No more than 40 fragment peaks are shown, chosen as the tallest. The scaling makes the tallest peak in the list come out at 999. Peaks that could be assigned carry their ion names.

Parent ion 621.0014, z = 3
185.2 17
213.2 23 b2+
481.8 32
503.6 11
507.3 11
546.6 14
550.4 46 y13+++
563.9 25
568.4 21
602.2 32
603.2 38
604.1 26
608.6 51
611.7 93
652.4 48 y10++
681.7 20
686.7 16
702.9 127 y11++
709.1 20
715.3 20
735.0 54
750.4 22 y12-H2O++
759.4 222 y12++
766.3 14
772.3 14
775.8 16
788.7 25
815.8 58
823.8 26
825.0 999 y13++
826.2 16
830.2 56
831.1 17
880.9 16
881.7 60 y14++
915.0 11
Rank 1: VLMLTSFIEDK[Label:13C(6)15N(2)]EVYR[Label:13C(6)15N(4)] (confidence 99%)
Molecular formula: C72[13C]12H135N13[15N]6O25S; Calculated mass: 1859.9822 Da; Backbone bonds with an ion: 5 of 14; Protein: Response regulator protein VraR (vraR, Q7A2Q1); Location: 79-93; Organism: Staphylococcus aureus; Precursor neutral mass: 1859.982 Da; Residues whose order the peaks leave open: S6-R15

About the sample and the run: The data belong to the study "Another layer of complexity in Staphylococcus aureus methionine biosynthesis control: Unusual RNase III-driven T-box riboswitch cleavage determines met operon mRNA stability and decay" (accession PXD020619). Sample from Staphylococcus aureus subsp. aureus str. Newman. Digestion of the proteins employed trypsin. Expect fragment mass errors of up to 0.5 m/z.